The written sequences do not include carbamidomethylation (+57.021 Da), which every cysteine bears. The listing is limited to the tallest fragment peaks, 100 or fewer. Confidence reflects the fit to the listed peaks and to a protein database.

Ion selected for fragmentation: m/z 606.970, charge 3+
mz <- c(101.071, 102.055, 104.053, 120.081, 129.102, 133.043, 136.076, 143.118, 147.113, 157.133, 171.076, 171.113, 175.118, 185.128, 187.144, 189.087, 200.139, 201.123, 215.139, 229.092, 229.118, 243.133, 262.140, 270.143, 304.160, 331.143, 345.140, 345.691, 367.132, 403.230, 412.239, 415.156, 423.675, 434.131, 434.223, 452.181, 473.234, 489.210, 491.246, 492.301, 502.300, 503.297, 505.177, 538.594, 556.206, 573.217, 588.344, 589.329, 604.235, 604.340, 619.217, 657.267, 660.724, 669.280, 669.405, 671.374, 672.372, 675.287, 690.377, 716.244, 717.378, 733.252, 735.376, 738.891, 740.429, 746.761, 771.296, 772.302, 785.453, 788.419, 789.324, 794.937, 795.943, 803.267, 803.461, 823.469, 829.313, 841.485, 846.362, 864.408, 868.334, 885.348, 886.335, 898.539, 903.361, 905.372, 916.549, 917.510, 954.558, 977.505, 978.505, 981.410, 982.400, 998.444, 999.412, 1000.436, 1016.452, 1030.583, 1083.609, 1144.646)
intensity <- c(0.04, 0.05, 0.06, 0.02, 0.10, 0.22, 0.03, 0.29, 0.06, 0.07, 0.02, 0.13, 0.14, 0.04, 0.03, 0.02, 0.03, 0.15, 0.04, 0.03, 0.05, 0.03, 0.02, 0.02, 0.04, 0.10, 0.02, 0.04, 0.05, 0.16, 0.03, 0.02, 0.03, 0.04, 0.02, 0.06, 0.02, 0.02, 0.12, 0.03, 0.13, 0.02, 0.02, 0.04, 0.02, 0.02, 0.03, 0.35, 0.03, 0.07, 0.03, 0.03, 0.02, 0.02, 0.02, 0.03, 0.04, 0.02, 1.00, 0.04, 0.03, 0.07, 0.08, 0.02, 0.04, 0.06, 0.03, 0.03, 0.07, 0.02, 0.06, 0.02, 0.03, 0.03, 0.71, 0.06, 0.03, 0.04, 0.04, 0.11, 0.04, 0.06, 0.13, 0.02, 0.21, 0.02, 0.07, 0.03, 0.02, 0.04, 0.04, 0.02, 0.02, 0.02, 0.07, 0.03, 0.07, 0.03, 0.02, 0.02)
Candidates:
1. GLCGTDANNLLTSVVER: likely
2. GICGTDANNLLTSVVER: long shot
Leucine and isoleucine cannot be told apart here.
Ion assignments, taking the likeliest candidate:
mz,ion
690.377,y6
803.461,y7
589.329,y5
143.118,a2
133.043,imm. C(cam)
903.361,b9
403.230,y3
201.123,int. VE-CO
175.118,y1
886.335,b9-NH3
171.113,b2
502.300,y4
331.143,b3
999.412,b10-NH3
785.453,y7-H2O
1016.452,b10
916.549,y8
885.348,b9-H2O
789.324,b8
229.118,int. VE
102.055,imm. E
434.131,int. CGTD
672.372,y6-H2O
215.139,int. LT
345.691,y6(2+)
304.160,y2
187.144,int. LT-CO
604.235,b6
657.267,b7-H2O
1030.583,y9
229.092,int. NN
772.302,b8-NH3
771.296,b8-H2O
675.287,b7
189.087,int. TS
415.156,int. DANN
489.210,b5
998.444,b10-H2O
1144.646,y10
898.539,y8-H2O
171.076,int. TS-H2O
345.140,int. GTDA
Apparently also in the isolation window: GLKLEQATIEMLGTADK (3+, m/z 606.66): y1 147.113, y2 262.140, y4 434.223, y5 491.246, b7 740.429, y8 864.408, b9 954.558, b10 1083.609

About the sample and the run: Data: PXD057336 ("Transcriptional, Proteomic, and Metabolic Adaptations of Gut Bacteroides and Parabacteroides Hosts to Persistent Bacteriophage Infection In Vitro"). The digest was prepared with trypsin. Acquired on Orbitrap Exploris 480 with HCD.